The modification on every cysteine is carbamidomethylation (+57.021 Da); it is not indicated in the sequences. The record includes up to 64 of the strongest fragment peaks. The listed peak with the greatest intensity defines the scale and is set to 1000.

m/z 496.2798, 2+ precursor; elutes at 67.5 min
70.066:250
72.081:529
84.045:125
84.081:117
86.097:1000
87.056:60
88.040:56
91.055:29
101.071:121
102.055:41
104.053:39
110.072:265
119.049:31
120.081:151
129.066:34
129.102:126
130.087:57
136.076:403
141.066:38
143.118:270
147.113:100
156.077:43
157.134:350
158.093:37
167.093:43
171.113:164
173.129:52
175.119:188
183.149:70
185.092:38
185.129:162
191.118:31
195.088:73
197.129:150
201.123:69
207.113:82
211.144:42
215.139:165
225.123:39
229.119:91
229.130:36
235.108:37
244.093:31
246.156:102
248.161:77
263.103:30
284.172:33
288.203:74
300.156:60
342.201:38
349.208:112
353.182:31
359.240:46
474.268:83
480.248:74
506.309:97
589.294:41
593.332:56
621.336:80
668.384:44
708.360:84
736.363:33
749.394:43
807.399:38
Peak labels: [(72.08, "V immonium"), (84.08, "K-NH3 immonium"), (86.10, "L/I immonium"), (88.04, "D immonium"), (104.05, "M immonium"), (129.10, "y(1)-H2O"), (130.09, "y(1)-NH3"), (143.12, "a(2)"), (147.11, "y(1)"), (171.11, "b(2)"), (248.16, "y(2)"), (300.16, "internal-AID"), (342.20, "internal-IDI"), (349.21, "y(3)"), (480.25, "y(4)"), (593.33, "y(5)"), (708.36, "y(6)")]
Candidate peptides:
  VAIDIMTTK, 99%
Chemical formula: C43H78N10O14S
Calculated mass: 990.5420 Da
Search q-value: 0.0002
Source protein: Uridine kinase (udk, P67410)
Location: 191-199
Organism: Staphylococcus aureus
Observed mass: 990.545 Da
Order taken from the database: V1-A2
Apparently also in the isolation window: ALAFDGEIR [z=2] - y(1) 175.12, b(2) 185.13, y(2) 288.20, y(4) 474.27, y(5) 589.29, y(6) 736.36, y(7) 807.40

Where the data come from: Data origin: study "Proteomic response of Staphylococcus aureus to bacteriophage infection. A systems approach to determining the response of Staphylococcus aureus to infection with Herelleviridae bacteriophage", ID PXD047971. Source species: Staphylococcus aureus. Recorded for this sample: strain: SA191REV (sequence type 239); material: cells; medium: LB. Proteins were subjected to digestion with trypsin. Instrument = Q Exactive HF.